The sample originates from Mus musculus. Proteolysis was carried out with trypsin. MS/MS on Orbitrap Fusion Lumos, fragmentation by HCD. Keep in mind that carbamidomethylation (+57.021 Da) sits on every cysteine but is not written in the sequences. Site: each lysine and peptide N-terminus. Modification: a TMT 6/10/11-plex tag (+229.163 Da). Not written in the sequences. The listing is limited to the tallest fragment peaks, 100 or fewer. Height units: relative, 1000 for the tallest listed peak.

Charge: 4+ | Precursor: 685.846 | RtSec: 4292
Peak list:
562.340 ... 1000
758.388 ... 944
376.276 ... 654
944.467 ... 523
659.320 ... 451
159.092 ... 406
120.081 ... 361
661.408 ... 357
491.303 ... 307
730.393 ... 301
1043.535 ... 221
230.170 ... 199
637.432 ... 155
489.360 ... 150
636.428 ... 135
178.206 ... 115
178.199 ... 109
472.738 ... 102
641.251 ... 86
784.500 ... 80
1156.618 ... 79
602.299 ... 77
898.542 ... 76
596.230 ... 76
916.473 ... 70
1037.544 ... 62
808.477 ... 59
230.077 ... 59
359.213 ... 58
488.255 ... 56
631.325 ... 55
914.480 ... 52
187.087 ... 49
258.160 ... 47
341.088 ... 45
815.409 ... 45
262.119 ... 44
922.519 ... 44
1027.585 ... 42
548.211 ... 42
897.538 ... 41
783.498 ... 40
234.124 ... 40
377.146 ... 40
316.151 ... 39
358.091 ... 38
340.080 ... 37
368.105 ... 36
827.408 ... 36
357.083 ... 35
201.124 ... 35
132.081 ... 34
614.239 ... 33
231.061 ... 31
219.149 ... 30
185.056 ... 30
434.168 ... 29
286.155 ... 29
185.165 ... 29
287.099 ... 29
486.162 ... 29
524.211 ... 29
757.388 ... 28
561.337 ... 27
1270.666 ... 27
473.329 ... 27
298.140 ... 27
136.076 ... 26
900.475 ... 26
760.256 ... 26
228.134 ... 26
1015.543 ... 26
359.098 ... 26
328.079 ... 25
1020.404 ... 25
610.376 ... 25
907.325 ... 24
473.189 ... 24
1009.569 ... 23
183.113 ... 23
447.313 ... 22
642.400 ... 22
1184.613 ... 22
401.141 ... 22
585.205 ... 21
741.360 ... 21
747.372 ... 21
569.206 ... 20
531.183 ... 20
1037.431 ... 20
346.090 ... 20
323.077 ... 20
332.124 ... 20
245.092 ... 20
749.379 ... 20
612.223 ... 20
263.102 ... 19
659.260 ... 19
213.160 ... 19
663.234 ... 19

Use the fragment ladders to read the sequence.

From precursor m/z 685.846 and charge 4+, the neutral mass comes to 2739.355 Da.

With water plus a proton (19.018) as the starting point, the y ladder from the C-terminus reads:
y1 376.276: +357.258 = K(+229.16)
y2 491.303: +115.027 = D
y3 562.340: +71.037 = A
y4 661.408: +99.068 = V
y5 808.477: +147.069 = F
y6 922.519: +114.042 = N
y7 1037.544: +115.025 = D
y8 1184.613: +147.069 = F
Last y ion to whole peptide (MH+): 1555.75 = a gap that this step does not resolve

Take a proton (1.007) as the start and read the b series from the N-terminus:
b1 359.213: +358.206 = E with the terminal +229.16
b2 488.255: +129.042 = E
b3 602.299: +114.044 = N
b4 659.320: +57.021 = G
b5 758.388: +99.068 = V
b6 944.467: +186.079 = W
b7 1043.535: +99.068 = V
b8 1156.618: +113.083 = L/I
b9 1270.666: +114.048 = N

Between the cleavages of b 1270.666 and y 1184.613, by the precursor mass: 286.09 = a gap that this step does not resolve

These singly charged ions give only part of the sequence: EENGVWVLN(286.09 Da)FDNFVADK. L stands for leucine or isoleucine, which have the same mass.

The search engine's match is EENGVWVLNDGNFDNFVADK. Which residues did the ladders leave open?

286.09: DGN, 286.091 by calculation
Total: 2739.355 Da calculated, 2739.355 Da from the precursor.

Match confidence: 99%
Peak labels: 376.276 is y1; 491.303 is y2; 562.340 is y3; 661.408 is y4; 808.477 is y5; 922.519 is y6; 1037.544 is y7; 1184.613 is y8; 359.213 is b1; 488.255 is b2; 602.299 is b3; 659.320 is b4; 758.388 is b5; 944.467 is b6; 1043.535 is b7; 1156.618 is b8; 1270.666 is b9; 741.360 is b5-NH3; 631.325 is a4; 730.393 is a5; 916.473 is a6; 1015.543 is a7; 185.165 is int(VL-CO); 213.160 is int(VL); 228.134 is int(LN); 230.077 is int(ND); 234.124 is int(NF-CO); 258.160 is int(VW-CO); 262.119 is int(NF); 263.102 is int(FD); 286.155 is int(VW); 287.099 is int(NDG); 377.146 is int(NFD); 401.141 is int(NDGN); 434.168 is int(DGNF); 524.211 is int(FDNF); 120.081 is imm F; 159.092 is imm W; 230.170 is whole tag